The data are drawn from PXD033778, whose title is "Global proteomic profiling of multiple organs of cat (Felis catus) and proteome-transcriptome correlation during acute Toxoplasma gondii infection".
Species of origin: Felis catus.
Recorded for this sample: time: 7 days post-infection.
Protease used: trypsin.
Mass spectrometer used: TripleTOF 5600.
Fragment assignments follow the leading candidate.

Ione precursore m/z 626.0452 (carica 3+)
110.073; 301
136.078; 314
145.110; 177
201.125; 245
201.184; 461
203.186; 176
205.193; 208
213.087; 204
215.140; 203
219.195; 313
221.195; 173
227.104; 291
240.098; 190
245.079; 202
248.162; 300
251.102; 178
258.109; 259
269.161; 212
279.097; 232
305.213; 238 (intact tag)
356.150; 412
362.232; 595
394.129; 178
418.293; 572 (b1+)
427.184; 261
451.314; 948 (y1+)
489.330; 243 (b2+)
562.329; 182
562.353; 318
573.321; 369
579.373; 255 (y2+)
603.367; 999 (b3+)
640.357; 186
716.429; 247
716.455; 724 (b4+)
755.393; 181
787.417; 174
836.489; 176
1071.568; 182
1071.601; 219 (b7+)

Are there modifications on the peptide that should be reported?
Yes. Mods: an iTRAQ 8-plex tag on the N-terminus and an iTRAQ 8-plex tag on K11.

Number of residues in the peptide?
Peptide length = 11 residues.

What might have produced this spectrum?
{"[iTRAQ8plex]-LANLPEEIIQK[iTRAQ8plex]": 0.99}